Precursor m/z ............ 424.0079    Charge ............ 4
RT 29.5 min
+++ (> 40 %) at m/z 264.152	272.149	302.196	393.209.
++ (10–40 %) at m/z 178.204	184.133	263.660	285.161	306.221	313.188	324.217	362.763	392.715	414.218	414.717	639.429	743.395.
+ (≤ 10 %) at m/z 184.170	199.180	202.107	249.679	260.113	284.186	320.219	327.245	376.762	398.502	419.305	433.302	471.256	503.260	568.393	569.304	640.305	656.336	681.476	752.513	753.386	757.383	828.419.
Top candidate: AGKRILILATSHDKLG (90%)
Modified residues: none; Calculated monoisotopic mass: 1692.0046 Da; Error: -1.3 ppm; Intensity explained: 14%; Bond coverage: 6 of 15; From protein: DJ-1/PfpI domain-containing protein (LOC112288629, A9RPR5); Residues: 7-22; Protein's organism: Physcomitrium patens
Peak labels:
ion	m/z
y5	569.304
y6	656.336
y7	757.383
y8	828.419
y8^2	414.717
y9^2	471.256
b6	639.429
b6^2	320.219
b7	752.513
b7^2	376.762
b8^2	433.302

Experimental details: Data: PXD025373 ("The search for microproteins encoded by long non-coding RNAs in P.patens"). Sample organism: Physcomitrium patens. Conditions of this sample: material: gametophore; extract: endogenous peptides. Was there a digestion step? No, the peptides were measured without protease treatment. The spectra come from Q Exactive HF, and fragmentation was by HCD.